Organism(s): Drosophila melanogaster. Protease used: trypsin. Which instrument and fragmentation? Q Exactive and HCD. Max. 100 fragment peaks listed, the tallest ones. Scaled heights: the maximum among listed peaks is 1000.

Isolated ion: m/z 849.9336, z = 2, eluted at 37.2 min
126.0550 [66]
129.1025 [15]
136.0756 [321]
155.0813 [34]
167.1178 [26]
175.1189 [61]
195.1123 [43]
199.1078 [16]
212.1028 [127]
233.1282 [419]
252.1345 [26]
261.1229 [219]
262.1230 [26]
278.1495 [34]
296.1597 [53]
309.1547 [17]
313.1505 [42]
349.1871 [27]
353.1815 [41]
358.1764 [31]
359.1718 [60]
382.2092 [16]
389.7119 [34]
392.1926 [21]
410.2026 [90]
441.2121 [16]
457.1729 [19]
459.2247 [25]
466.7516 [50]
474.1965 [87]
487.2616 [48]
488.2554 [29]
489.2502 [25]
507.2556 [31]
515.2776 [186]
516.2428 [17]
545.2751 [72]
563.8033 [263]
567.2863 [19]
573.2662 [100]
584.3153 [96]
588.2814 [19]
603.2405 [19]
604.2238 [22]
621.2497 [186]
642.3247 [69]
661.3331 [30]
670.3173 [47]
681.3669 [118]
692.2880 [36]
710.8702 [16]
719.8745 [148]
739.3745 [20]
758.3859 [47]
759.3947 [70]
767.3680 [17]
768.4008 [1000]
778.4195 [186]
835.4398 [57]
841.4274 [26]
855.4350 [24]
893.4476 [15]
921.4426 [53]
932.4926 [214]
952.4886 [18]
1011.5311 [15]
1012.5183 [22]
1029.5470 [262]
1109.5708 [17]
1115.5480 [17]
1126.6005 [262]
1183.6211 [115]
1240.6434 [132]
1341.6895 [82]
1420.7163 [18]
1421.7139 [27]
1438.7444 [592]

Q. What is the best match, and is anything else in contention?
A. YPPTGGPPPGPPPPSQR
ID confidence: almost certain, 99%

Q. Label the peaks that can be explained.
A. 136.08 imm. Y; 155.08 internal GP; 167.12 internal PP-CO; 175.12 y_1; 195.11 internal PP; 199.11 internal PT; 212.10 internal GGP; 233.13 a_2; 252.13 internal GPP; 261.12 b_2; 278.15 internal PPT-H2O; 296.16 internal PPT; 309.15 internal GGPP; 313.15 internal PSQ; 349.19 internal GPPP; 353.18 internal PPTG; 358.18 b_3; 410.20 internal PPSQ; 441.21 b_4-H2O; 459.22 b_4; 466.75 y_9^2; 487.26 y_4; 507.26 internal PPPSQ; 515.28 y_10^2; 516.24 b_5; 545.28 a_6; 563.80 y_11^2; 567.29 y_5-NH3; 573.27 b_6; 584.32 y_5; 642.32 a_7; 670.32 b_7; 681.37 y_6; 710.87 y_15-H2O^2; 719.87 y_15^2; 739.37 a_8; 759.39 y_16-H2O^2; 767.37 b_8; 768.40 y_16^2; 778.42 y_7; 835.44 y_8; 841.43 precursor-NH3^2; 893.45 a_10; 921.44 b_10; 932.49 y_9; 1011.53 y_10-H2O; 1012.52 y_10-NH3; 1029.55 y_10; 1109.57 y_11-NH3; 1115.55 b_12; 1126.60 y_11; 1183.62 y_12; 1240.64 y_13; 1341.69 y_14; 1421.71 y_15-NH3; 1438.74 y_15

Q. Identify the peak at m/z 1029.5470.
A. mz=1029.5470; ion=y_10; description=the last 10 residues (PPGPPPPSQR), charge 1+